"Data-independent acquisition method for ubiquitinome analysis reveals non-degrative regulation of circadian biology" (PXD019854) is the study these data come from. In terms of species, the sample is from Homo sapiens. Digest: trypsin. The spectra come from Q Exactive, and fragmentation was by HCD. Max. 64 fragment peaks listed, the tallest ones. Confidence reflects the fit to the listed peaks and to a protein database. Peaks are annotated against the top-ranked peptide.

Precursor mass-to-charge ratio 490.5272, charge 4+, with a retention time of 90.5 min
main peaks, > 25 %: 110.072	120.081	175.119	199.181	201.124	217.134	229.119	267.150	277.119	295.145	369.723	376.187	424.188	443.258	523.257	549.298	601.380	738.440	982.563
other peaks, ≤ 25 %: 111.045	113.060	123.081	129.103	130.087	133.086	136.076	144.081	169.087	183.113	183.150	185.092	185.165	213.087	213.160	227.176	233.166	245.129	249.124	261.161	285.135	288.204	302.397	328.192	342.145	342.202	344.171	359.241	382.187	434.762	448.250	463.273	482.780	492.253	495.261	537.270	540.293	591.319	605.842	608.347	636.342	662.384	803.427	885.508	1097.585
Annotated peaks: 120.081 imm. F | 369.723 y5 2+ | 424.188 b3 | 295.145 b2 | 267.150 a2 | 738.440 y5 | 549.298 y8 2+ | 601.380 y4 | 523.257 b4 | 110.072 imm. H | 199.181 internal IL-CO | 175.119 y1 | 443.258 y6 2+ | 982.563 y7 | 376.187 internal FEV | 277.119 internal FE | 229.119 internal EV | 217.134 internal PF-CO | 201.124 internal EV-CO | 359.241 y3 | 605.842 y9 2+ | 885.508 y6 | 495.261 a4 | 227.176 internal IL | 662.384 y10 2+ | 636.342 b5 | 288.204 y2 | 342.202 internal EVI | 185.092 internal DP-CO | 245.129 internal PF | 285.135 internal FH | 213.160 internal VI | 213.087 internal DP | 540.293 y8-H2O 2+ | 328.192 y7 3+ | 382.187 internal PFH | 249.124 internal FE-CO | 185.165 internal VI-CO | 1097.585 y8 | 608.347 a5
Peptide candidates: {"FFEVILIDPFHK(gg)AIR": "very high"}
Modifications: a diglycine remnant of ubiquitin on K12
Molecular formula: C95H143N23O22
Calculated monoisotopic mass: 1958.0778 Da
Explained intensity: 85%
Cleavages seen: 13 of 14
Order not fixed by the main ion series: none